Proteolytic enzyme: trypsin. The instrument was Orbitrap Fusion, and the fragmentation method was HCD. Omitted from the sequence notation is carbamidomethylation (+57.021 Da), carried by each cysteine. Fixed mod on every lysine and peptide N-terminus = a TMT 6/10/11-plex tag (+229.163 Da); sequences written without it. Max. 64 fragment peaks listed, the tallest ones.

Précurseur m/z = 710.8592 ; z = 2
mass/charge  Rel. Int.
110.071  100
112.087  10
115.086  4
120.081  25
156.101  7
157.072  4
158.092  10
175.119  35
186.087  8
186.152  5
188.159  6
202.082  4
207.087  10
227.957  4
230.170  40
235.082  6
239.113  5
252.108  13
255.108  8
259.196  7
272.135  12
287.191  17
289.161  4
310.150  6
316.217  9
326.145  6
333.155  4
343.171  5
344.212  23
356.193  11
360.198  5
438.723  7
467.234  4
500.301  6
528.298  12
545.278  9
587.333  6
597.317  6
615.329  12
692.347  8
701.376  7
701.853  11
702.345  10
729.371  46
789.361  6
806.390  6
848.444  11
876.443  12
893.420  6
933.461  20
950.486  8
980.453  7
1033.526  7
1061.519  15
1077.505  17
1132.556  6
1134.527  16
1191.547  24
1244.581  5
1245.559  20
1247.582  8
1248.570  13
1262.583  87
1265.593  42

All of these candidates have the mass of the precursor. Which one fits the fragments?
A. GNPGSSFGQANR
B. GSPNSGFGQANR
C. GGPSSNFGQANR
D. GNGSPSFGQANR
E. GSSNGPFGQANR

Candidate C. b and y ions that find a matching peak: 12 for A, 12 for B, 19 for C, 13 for D and 12 for E.

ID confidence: 99%
Assigned peaks: 729.371 -> b6; 230.170 -> whole tag; 175.119 -> y1; 120.081 -> imm F; 344.212 -> b2; 933.461 -> b8; 287.191 -> b1; 1077.505 -> y10; 1134.527 -> y11; 1061.519 -> b9; 876.443 -> b7; 528.298 -> b4; 272.135 -> y2-NH3; 615.329 -> b5; 701.853 -> parent-H2O 2+; 848.444 -> a7; 112.087 -> imm R-NH3; 702.345 -> parent-NH3 2+; 158.092 -> y1-NH3; 316.217 -> a2; 545.278 -> y5; 692.347 -> y6; 186.087 -> GQ internal; 1033.526 -> a9; 259.196 -> a1; 980.453 -> y9; 701.376 -> a6; 500.301 -> a4; 587.333 -> a5; 789.361 -> y7-NH3; 893.420 -> y8; 1132.556 -> b10; 597.317 -> b5-H2O; 806.390 -> y7; 343.171 -> y3-NH3; 360.198 -> y3; 202.082 -> SN internal; 289.161 -> y2; 333.155 -> FGQ internal